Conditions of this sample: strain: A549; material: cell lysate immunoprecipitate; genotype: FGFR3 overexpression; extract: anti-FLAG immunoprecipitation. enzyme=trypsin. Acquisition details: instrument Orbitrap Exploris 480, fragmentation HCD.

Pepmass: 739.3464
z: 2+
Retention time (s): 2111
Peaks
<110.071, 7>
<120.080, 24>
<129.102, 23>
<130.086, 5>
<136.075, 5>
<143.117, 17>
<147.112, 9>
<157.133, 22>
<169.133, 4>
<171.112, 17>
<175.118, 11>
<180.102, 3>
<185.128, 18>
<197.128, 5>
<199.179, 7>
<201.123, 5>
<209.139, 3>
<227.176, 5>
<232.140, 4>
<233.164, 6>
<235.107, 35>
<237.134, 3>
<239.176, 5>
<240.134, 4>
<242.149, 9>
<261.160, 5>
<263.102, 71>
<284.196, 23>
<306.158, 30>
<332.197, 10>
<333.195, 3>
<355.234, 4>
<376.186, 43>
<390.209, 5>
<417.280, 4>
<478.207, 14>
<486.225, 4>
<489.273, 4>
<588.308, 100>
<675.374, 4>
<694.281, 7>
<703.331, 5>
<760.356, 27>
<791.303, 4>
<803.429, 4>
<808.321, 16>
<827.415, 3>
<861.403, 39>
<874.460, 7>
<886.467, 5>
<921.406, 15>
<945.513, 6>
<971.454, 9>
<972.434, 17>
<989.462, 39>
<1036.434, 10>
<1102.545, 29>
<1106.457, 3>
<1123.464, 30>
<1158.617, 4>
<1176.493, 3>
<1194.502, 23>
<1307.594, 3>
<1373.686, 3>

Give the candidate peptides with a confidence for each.
GLLASDLNTDGDMR (confident, 99%)

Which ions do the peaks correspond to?
* 143.117 = a2
* 171.112 = b2
* 175.118 = y1
* 284.196 = b3
* 306.158 = y2
* 355.234 = b4
* 478.207 = y4
* 694.281 = y6
* 791.303 = y7-NH3
* 808.321 = y7
* 921.406 = y8
* 1036.434 = y9
* 1123.464 = y10
* 1176.493 = y11-H2O
* 1194.502 = y11
* 1307.594 = y12

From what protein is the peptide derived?
Transcriptional repressor p66-alpha (GATAD2A, Q86YP4), residues 34 to 47.

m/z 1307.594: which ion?
The signal at m/z 1307.594 corresponds to y12, namely the last 12 residues (LASDLNTDGDMR), charge 1+.

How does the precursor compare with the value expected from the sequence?
Theory gives m/z 739.3512; the error is then -6.5 ppm.

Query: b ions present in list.
b2, b3 and b4.